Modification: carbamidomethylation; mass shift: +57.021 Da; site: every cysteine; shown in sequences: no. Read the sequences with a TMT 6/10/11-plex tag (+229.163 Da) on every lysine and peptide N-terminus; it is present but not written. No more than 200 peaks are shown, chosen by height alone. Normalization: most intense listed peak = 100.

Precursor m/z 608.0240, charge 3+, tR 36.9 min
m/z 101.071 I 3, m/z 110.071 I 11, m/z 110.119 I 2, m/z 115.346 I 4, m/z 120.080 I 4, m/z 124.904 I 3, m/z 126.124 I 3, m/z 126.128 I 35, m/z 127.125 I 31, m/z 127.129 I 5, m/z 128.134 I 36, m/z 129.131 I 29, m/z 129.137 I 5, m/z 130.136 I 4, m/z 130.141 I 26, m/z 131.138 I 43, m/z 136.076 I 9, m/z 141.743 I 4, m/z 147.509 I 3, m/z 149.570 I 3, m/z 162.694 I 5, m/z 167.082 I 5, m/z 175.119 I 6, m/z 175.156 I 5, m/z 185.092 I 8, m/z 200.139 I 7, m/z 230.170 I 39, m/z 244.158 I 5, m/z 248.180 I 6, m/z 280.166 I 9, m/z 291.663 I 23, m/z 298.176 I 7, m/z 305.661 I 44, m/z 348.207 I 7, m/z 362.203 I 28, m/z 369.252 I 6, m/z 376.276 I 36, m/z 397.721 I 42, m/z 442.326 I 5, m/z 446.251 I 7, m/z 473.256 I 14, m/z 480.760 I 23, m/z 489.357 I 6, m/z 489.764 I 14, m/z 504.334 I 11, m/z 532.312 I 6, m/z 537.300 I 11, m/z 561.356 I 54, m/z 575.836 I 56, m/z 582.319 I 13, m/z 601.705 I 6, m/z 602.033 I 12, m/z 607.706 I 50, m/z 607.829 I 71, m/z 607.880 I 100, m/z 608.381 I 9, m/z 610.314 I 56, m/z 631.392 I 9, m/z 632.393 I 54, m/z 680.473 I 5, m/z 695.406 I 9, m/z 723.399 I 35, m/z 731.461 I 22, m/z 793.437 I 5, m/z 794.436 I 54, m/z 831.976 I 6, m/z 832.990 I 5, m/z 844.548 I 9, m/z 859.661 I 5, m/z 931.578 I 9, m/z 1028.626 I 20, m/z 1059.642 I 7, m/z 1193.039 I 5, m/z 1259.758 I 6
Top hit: ENHLAPSLVAGQK (0.99)
Modified residues: only the fixed ones
Formula: C75[13C]8H138N20[15N]2O23
Theoretical neutral mass: 1821.0514 Da
Error: -0.7 ppm
Share of listed intensity explained: 65%
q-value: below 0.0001
Protein's organism: Felis catus
Order not fixed by the main ion series: E1-N2
What each peak is:
imm. Q: 101.071
imm. H: 110.071
reporter ion: 126.124
reporter ion: 126.128
reporter ion: 127.125
reporter ion: 127.129
reporter ion: 128.134
reporter ion: 129.131
reporter ion: 129.137
reporter ion: 130.136
reporter ion: 130.141
reporter ion: 131.138
PS-H2O internal: 167.082
PS internal: 185.092
whole tag: 230.170
y2-NH3++: 244.158
PSL-H2O internal: 280.166
PSL internal: 298.176
b3++: 305.661
b4++: 362.203
y1: 376.276
b5++: 397.721
b6++: 446.251
b2: 473.256
b7-H2O++: 480.760
b7++: 489.764
y2: 504.334
b8-H2O++: 537.300
y3: 561.356
a3: 582.319
b3: 610.314
y4: 632.393
a4: 695.406
b4: 723.399
y5: 731.461
b5: 794.436
y6: 844.548
y7: 931.578
y8: 1028.626

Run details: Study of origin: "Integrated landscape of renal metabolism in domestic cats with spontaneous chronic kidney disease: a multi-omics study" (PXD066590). The origin of the sample is Felis catus. The study profiles metabolic reprogramming in the kidneys of domestic cats with spontaneous chronic kidney disease, comparing healthy controls, early-stage (IRIS 1/2) and late-stage (IRIS 3/4) CKD. Renal cortex and medulla proteomes were measured with TMT 6-plex multiplexing, with pooled reference channels in every set, alongside serum metabolomics and tissue RNA-seq. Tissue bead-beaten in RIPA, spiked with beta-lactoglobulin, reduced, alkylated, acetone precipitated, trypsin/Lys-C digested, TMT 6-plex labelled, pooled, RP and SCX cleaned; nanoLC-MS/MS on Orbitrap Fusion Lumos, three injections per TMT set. Sample details: material: kidney medulla. Enzyme: trypsin. Spectrometer: Orbitrap Fusion Lumos.